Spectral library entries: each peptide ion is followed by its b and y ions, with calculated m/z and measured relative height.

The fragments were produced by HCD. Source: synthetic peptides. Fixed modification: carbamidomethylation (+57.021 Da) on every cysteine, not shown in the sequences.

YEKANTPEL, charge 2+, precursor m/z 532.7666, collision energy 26
132.1019; 0.380 <y1>
261.1445; 0.070 <y2>
293.1132; 0.330 <b2>
354.1716; 0.050 <b6++>
358.1973; 1.000 <y3>
402.6980; 0.180 <b7++>
421.2082; 0.040 <b3>
467.2193; 0.350 <b8++>
492.2453; 0.080 <b4>
573.2878; 0.020 <y5>
606.2882; 0.190 <b5>
644.3250; 0.020 <y6>
707.3359; 0.850 <b6>
772.4199; 0.520 <y7>
804.3887; 0.060 <b7>
901.4625; 0.150 <y8>
933.4312; 0.510 <b8>

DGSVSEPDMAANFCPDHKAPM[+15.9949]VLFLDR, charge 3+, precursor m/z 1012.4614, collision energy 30
173.0557; 0.099 <b2>
175.1190; 0.363 <y1>
260.0877; 0.561 <b3>
290.1459; 0.044 <y2>
359.1561; 0.121 <b4>
403.2299; 0.055 <y3>
446.1881; 0.110 <b5>
503.7731; 0.022 <y8++>
550.2984; 0.077 <y4>
575.2308; 0.110 <b6>
663.3824; 0.077 <y5>
671.8687; 0.110 <y11++>
777.9085; 0.099 <y13++>
857.9238; 0.110 <y14++>
931.4580; 0.077 <y15++>
988.4795; 0.143 <y16++>
1006.5390; 0.264 <y8>
1023.9980; 0.187 <y17++>
1059.5166; 0.154 <y18++>
1077.5762; 0.187 <y9>
1125.0369; 0.165 <y19++>
1182.5503; 0.066 <y20++>
1205.6711; 0.055 <y10>
1231.0767; 1.000 <y21++>
1295.5980; 0.066 <y22++>
1339.1140; 0.275 <y23++>
1342.7300; 0.165 <y11>
1554.8097; 0.077 <y13>

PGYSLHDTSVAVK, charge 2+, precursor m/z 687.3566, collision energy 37
147.1128; 1.000 <y1>
155.0815; 0.800 <b2>
246.1812; 0.460 <y2>
317.2183; 0.250 <y3>
318.1448; 0.280 <b3>
328.1635; 0.040 <b6++>
385.6770; 0.150 <b7++>
405.1768; 0.280 <b4>
416.2867; 0.060 <y4>
428.7298; 0.140 <y8++>
436.2009; 0.160 <b8++>
479.7169; 0.390 <b9++>
503.3188; 0.040 <y5>
518.2609; 0.110 <b5>
528.7878; 0.040 <y10++>
604.3665; 0.220 <y6>
610.3195; 0.030 <y11++>
638.8303; 0.050 <y12++>
655.3198; 0.300 <b6>
719.3934; 0.370 <y7>
770.3468; 0.270 <b7>
856.4523; 0.510 <y8>
871.3945; 0.060 <b8>
958.4265; 0.450 <b9>
969.5364; 0.110 <y9>
1056.5684; 0.180 <y10>
1057.4949; 0.210 <b10>
1128.5320; 0.430 <b11>
1227.6005; 0.050 <b12>
1276.6532; 0.130 <y12>

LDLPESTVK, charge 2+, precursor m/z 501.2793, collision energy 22
147.1128; 0.020 <y1>
229.1183; 0.350 <b2>
330.6818; 0.080 <y6++>
342.2024; 0.230 <b3>
387.2238; 0.340 <y7++>
434.2609; 0.020 <y4>
563.3035; 0.050 <y5>
660.3563; 1.000 <y6>
773.4404; 0.310 <y7>
888.4673; 0.150 <y8>

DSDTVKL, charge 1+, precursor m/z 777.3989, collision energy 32
203.0663; 0.156 <b2>
260.1969; 0.978 <y2>
318.0932; 0.233 <b3>
359.2653; 0.144 <y3>
419.1409; 1.000 <b4>
460.3130; 0.100 <y4>
518.2093; 0.144 <b5>
575.3399; 0.056 <y5>
662.3719; 0.100 <y6>

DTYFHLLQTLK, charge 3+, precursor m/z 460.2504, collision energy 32
147.1128; 0.600 <y1>
217.0819; 0.270 <b2>
260.1969; 0.200 <y2>
361.2445; 0.190 <y3>
426.7687; 1.000 <y7++>
489.3031; 0.170 <y4>
500.3029; 0.470 <y8++>
581.8346; 0.340 <y9++>
602.3872; 0.430 <y5>
632.3585; 0.080 <y10++>
715.4713; 0.630 <y6>
777.3566; 0.030 <b6>
852.5302; 0.280 <y7>

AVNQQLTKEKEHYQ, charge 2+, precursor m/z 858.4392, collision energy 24
147.0764; 0.010 <y1>
171.1128; 0.030 <b2>
285.1557; 0.020 <b3>
310.1397; 0.120 <y2>
413.2143; 0.050 <b4>
447.1987; 0.160 <y3>
541.2729; 0.060 <b5>
576.2413; 0.070 <y4>
652.3357; 0.010 <y10++>
654.3569; 0.080 <b6>
703.8730; 0.330 <b12++>
716.3650; 0.060 <y11++>
755.4046; 0.050 <b7>
773.3864; 0.290 <y12++>
785.4046; 1.000 <b13++>
822.9207; 0.040 <y13++>
833.3788; 0.080 <y6>
883.4996; 0.020 <b8>
961.4738; 0.070 <y7>
1012.5422; 0.080 <b9>
1062.5215; 0.130 <y8>
1140.6372; 0.070 <b10>
1175.6055; 0.090 <y9>
1269.6797; 0.090 <b11>
1303.6641; 0.050 <y10>
1406.7386; 0.070 <b12>
1431.7227; 0.020 <y11>

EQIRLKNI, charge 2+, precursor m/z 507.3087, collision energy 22
132.1019; 0.500 <y1>
246.1448; 0.640 <y2>
258.1085; 0.180 <b2>
374.2398; 0.110 <y3>
384.7400; 0.170 <b6++>
441.7614; 1.000 <b7++>
442.7874; 0.200 <y7++>
487.3239; 0.050 <y4>
527.2936; 0.080 <b4>
640.3777; 0.090 <b5>
643.4250; 0.190 <y5>
756.5090; 0.330 <y6>
768.4727; 0.990 <b6>

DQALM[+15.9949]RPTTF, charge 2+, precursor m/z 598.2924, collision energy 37
166.0863; 0.230 <y1>
244.0928; 1.000 <b2>
267.1339; 0.140 <y2>
315.1299; 0.400 <b3>
428.2140; 0.030 <b4>
465.2344; 0.100 <y4>
621.3355; 0.210 <y5>
731.3505; 0.030 <b6>
768.3709; 0.300 <y6>
881.4550; 0.220 <y7>
929.4509; 0.010 <b8>
952.4921; 0.250 <y8>

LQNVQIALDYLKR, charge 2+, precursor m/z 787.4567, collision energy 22
175.1190; 0.190 <y1>
242.1499; 0.370 <b2>
356.1928; 0.300 <b3>
416.2980; 0.050 <y3>
455.2613; 0.480 <b4>
579.3613; 0.500 <y4>
583.3198; 0.230 <b5>
666.8853; 1.000 <y11++>
694.3882; 0.280 <y5>
696.4039; 0.230 <b6>
730.9146; 0.170 <y12++>
767.4410; 0.100 <b7>
807.4723; 0.270 <y6>
878.5094; 0.890 <y7>
880.5251; 0.080 <b8>
991.5935; 0.580 <y8>
995.5520; 0.200 <b9>
1119.6521; 0.800 <y9>
1218.7205; 0.230 <y10>
1332.7634; 0.490 <y11>

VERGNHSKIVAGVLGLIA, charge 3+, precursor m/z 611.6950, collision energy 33
203.1390; 0.230 <y2>
454.7385; 0.020 <b8++>
511.2805; 0.010 <b9++>
556.2838; 0.020 <b5>
560.8147; 0.040 <b10++>
596.3333; 0.090 <b11++>
624.8440; 0.120 <b12++>
674.3782; 0.300 <b13++>
693.3427; 0.070 <b6>
730.9202; 0.110 <b14++>
759.4310; 1.000 <b15++>
780.3748; 0.030 <b7>
802.9834; 0.030 <y16++>
815.9730; 0.420 <b16++>
908.4697; 0.010 <b8>
1021.5538; 0.020 <b9>
1120.6222; 0.020 <b10>
1191.6593; 0.030 <b11>

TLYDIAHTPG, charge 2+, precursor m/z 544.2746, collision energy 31
173.0921; 0.400 <y2>
215.1390; 1.000 <b2>
274.1397; 0.140 <y3>
378.2024; 0.060 <b3>
411.1987; 0.180 <y4>
437.2087; 0.180 <y8++>
482.2358; 0.120 <y5>
493.2293; 0.110 <b4>
595.3198; 0.150 <y6>
710.3468; 0.260 <y7>
814.4094; 0.090 <b7>
873.4101; 0.590 <y8>
986.4942; 0.040 <y9>

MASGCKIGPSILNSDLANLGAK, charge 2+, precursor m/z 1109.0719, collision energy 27
275.1714; 0.250 <y3>
388.2554; 0.125 <y4>
502.2984; 0.125 <y5>
507.1690; 0.125 <b5>
573.3355; 0.125 <y6>
635.2640; 0.250 <b6>
686.4196; 0.188 <y7>
748.3480; 0.875 <b7>
805.3695; 0.312 <b8>
855.9911; 0.125 <y17++>
888.4785; 0.062 <y9>
964.5172; 0.062 <y19++>
971.9899; 0.062 <b19++>
1002.5214; 0.188 <y10>
1008.0331; 0.188 <y20++>
1102.5383; 0.125 <b11>
1115.6055; 0.188 <y11>
1215.6224; 0.062 <b12>
1412.7744; 0.312 <y14>
1469.7958; 1.000 <y15>
1531.7244; 0.125 <b15>
1582.8799; 0.250 <y16>

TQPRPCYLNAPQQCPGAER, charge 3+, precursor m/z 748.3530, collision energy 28
175.1190; 0.040 <y1>
230.1135; 0.260 <b2>
265.1401; 0.030 <y5++>
304.1616; 0.030 <y2>
345.1554; 0.020 <y6++>
409.1847; 0.020 <y7++>
432.2201; 0.020 <y4>
452.2107; 0.040 <b7++>
483.2674; 0.030 <b4>
508.7527; 0.060 <b8++>
521.7404; 1.000 <y9++>
529.2729; 0.360 <y5>
557.2589; 0.210 <y10++>
565.7742; 0.180 <b9++>
601.2928; 0.290 <b10++>
689.3035; 0.220 <y6>
713.8484; 0.020 <b12++>
740.3508; 0.030 <b6>
777.8777; 0.030 <b13++>
817.3621; 0.250 <y7>
857.8931; 0.050 <b14++>
903.4141; 0.080 <b7>
945.4207; 0.110 <y8>
1007.4727; 0.350 <y17++>
1016.4982; 0.110 <b8>
1042.4735; 0.710 <y9>
1113.5106; 0.060 <y10>
1130.5411; 0.130 <b9>
1201.5782; 0.450 <b10>
1227.5535; 0.050 <y11>
1426.6896; 0.020 <b12>